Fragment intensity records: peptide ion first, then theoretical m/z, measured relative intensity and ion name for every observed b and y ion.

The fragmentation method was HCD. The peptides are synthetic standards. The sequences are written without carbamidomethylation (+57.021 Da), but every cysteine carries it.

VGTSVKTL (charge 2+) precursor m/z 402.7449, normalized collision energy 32
132.102 36% y1; 157.097 66% b2
233.150 30% y2; 258.145 12% b3
324.700 4% y6++; 345.177 32% b4
361.245 100% y3; 460.313 30% y4
547.345 42% y5; 648.393 21% y6
673.388 5% b7; 705.414 76% y7

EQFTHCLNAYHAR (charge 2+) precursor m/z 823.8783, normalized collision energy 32
175.119 15% y1; 246.156 14% y2
258.108 28% b2; 366.183 4% y6++
383.215 17% y3; 405.177 7% b3
502.740 2% y8++; 506.225 3% b4
546.278 14% y4; 571.270 48% y9++
617.315 14% y5; 621.793 18% y10++
643.283 7% b5; 695.328 24% y11++
701.304 2% b11++; 731.358 34% y6
759.357 5% y12++; 803.314 7% b6
844.442 43% y7; 916.398 4% b7
1004.473 100% y8; 1030.441 2% b8
1101.478 3% b9; 1141.532 53% y9
1242.580 31% y10; 1264.542 4% b10
1389.648 19% y11; 1401.600 2% b11
1472.638 2% b12

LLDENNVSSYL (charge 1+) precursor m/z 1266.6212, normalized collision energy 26
227.175 4% b2; 295.165 3% y2
342.202 6% b3; 382.197 2% y3
469.229 3% y4; 471.245 8% b4
585.288 16% b5; 699.331 45% b6
796.384 3% y7; 798.399 100% b7
885.431 22% b8; 972.463 17% b9
1135.527 15% b10

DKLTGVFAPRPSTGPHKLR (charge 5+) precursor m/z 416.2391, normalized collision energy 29
175.119 11% y1; 244.129 2% b2
277.182 2% y4++; 288.203 5% y2
325.708 6% y5++; 354.219 4% y6++
357.213 2% b3; 404.743 1% y7++
415.911 100% y11+++; 416.298 17% y3
439.590 40% y12+++; 448.259 1% y8++
458.261 2% b4; 488.613 66% y13+++
496.785 5% y9++; 515.282 19% b5
553.357 5% y4; 597.328 2% b17+++
614.351 8% b6; 623.362 21% y11++
650.410 2% y5; 658.881 6% y12++
732.415 2% y13++; 761.419 1% b7
992.564 1% y9

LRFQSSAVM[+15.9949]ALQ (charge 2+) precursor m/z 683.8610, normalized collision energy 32
147.076 100% y1; 260.160 33% y2
270.192 5% b2; 331.198 4% y3
395.714 10% b7++; 417.261 2% b3
445.248 24% b8++; 478.233 4% y4
518.766 35% b9++; 545.319 7% b4
554.284 8% b10++; 632.352 5% b5
719.383 6% b6; 790.421 33% b7
889.489 49% b8; 1036.524 15% b9
1107.562 31% b10; 1220.646 12% b11